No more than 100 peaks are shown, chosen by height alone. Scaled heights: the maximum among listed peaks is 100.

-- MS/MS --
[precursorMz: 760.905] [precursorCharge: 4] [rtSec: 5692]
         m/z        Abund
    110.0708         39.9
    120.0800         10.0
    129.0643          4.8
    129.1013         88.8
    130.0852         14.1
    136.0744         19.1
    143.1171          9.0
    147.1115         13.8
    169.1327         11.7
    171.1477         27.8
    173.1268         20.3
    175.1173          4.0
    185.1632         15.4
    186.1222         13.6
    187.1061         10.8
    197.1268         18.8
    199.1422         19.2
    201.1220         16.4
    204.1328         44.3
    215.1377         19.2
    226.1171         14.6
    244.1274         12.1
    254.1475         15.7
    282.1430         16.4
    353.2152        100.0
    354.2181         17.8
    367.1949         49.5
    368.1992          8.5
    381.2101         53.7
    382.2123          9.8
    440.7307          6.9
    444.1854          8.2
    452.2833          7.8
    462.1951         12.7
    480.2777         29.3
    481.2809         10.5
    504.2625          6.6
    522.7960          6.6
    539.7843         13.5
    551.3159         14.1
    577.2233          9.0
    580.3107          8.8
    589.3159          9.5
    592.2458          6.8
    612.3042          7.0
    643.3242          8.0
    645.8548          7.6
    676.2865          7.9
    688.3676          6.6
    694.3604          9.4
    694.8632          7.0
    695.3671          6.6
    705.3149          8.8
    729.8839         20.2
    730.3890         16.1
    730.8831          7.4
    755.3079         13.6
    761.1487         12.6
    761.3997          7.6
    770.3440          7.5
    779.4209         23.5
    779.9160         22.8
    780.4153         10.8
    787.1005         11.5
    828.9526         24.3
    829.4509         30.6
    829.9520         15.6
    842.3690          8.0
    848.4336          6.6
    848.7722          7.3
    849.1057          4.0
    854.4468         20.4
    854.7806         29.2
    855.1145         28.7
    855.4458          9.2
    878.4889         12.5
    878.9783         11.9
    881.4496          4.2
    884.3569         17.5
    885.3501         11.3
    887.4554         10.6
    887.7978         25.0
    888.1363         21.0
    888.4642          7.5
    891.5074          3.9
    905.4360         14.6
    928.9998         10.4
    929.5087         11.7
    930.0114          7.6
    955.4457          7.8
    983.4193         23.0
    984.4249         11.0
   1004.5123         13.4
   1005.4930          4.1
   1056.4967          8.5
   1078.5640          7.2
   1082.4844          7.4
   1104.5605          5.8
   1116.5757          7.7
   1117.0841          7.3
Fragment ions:
147.1115: y1 +K
204.1328: y2 +G
367.1949: y3 +Y
551.3159: y5 +AL
688.3676: y6 +H
522.7960: y9²⁺ +RVT
580.3107: y10²⁺ +D
694.3604: y12²⁺ +VE
729.8839: y13²⁺ +A
779.4209: y14²⁺ +V
828.9526: y15²⁺ +V
878.4889: y16²⁺ +V
928.9998: y17²⁺ +T
787.1005: y21³⁺
887.4554: y24³⁺ +VSD
282.1430: b3 +(-17.03)-QGL
381.2101: b4 +V
480.2777: b5 +V
1056.4967: b10
643.3242: b12²⁺ +KT
854.4468: b24³⁺
129.1013: y1-H2O
130.0852: y1-NH3
186.1222: y2-H2O
187.1061: y2-NH3
254.1475: a3
353.2152: a4
452.2833: a5
462.1951: SDKM internal
110.0708: imm. H
136.0744: imm. Y
354.2181: a4 M+1
368.1992: y3 M+1
382.2123: b4 M+1
481.2809: b5 M+1
694.8632: y12²⁺ M+1
695.3671: y12²⁺ M+2
730.3890: y13²⁺ M+1
779.9160: y14²⁺ M+1
780.4153: y14²⁺ M+2
829.4509: y15²⁺ M+1
829.9520: y15²⁺ M+2
854.7806: b24³⁺ M+1
855.1145: b24³⁺ M+2
855.4458: b24³⁺ M+3
887.7978: y24³⁺ M+1
888.1363: y24³⁺ M+2
888.4642: y24³⁺ M+3
929.5087: y17²⁺ M+1
930.0114: y17²⁺ M+2
Possible identities:
1. (-17.03)-QGLVVSDKMDKTVVVAVEDRVTHALYGK | 0.99
Modifications: cyclisation to pyroglutamate on the N-terminus
Formula: C134H222N36O42S
Calculated monoisotopic mass: 3039.6063 Da
Organism: Streptomyces coelicolor
Observed mass: 3039.591 Da
Stretches of unproven order: Q1-L3, S6-D7, K8-D10, V17-E18, R20-T22

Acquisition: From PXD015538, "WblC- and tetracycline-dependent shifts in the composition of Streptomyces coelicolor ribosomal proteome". The sample comes from Streptomyces coelicolor A3(2). Sample conditions: strain: A3(2); material: 70S ribosome fraction; genotype: wblC deletion mutant; treatment: tetracycline; dose: 0.25 µg/ml; time: 2 h. Protease for the digest: trypsin. Fragment spectra were generated by HCD and measured on Q Exactive.